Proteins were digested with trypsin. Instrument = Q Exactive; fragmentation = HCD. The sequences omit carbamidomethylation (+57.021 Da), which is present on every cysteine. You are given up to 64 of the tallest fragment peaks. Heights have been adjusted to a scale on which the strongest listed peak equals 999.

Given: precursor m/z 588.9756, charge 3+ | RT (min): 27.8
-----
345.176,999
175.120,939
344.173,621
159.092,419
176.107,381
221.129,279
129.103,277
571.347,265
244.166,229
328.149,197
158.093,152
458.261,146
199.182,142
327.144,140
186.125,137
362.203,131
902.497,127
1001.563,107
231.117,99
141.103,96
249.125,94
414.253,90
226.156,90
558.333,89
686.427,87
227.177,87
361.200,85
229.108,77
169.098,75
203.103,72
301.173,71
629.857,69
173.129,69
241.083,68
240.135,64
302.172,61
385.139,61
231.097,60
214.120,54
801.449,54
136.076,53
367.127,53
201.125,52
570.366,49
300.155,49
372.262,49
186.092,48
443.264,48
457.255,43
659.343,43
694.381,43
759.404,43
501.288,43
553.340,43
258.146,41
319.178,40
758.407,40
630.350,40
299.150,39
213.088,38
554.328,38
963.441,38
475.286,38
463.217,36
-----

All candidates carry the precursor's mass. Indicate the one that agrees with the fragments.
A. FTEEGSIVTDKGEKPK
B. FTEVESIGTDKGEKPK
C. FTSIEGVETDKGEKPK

The answer is A, FTEEGSIVTDKGEKPK. The number of matched b and y ions is 11 for A, 8 for B and 7 for C.

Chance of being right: 0.99
Annotation: 244.166: y2+; 372.262: y3+; 558.333: y5+; 686.427: y6+; 801.449: y7+; 902.497: y8+; 1001.563: y9+; 501.288: y9++; 629.857: y12++; 694.381: y13++; 249.125: b2+; 129.103: y1-H2O+; 226.156: y2-H2O+; 221.129: a2+